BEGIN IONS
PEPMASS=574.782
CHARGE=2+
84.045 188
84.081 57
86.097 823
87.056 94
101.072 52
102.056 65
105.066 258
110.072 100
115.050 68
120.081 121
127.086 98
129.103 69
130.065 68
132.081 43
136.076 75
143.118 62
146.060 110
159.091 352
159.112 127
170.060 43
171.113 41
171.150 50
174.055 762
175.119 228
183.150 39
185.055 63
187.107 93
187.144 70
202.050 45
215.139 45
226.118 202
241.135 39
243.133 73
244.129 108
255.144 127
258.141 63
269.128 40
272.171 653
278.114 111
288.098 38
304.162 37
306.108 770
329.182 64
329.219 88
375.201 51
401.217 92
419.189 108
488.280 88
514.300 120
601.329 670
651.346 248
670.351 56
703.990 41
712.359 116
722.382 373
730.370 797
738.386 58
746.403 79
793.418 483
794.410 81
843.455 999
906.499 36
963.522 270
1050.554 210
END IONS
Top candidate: SW[+31.9898]LESLEPR [probable]
Formula: C50H77N13O18
Explained intensity: 54%
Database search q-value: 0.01
Protein: Arginine deiminase (arcA, P13981)
Position in protein: 109-117
Measured neutral mass: 1147.549 Da
Stretches of unproven order: S1-W2
Fragment ions:
ion	m/z
y1	175.12
y2	272.17
y3	401.22
y4	514.30
y5	601.33
y6	730.37
y7	843.46
b2	306.11
b3	419.19
y2-NH3	255.14
y6-H2O	712.36
b2-H2O	288.10
a2	278.11
int(LE-CO)	215.14
int(LE)	243.13
Imm-E-H2O	84.05
Imm-L/I	86.10
Imm-E	102.06
Imm-W	159.09

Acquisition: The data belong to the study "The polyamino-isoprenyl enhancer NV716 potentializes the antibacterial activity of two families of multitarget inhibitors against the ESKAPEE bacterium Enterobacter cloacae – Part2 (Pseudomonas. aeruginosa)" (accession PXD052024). The sample comes from Pseudomonas aeruginosa BWHPSA046. Conditions of this sample: strain: PAO1; material: total cell lysate; extract: streptavidin enrichment of desthiobiotin-clicked proteins. The proteins had been digested by trypsin. Instrument | Q Exactive Plus. The software merged each recognised isotope cluster into one peak at charge 1.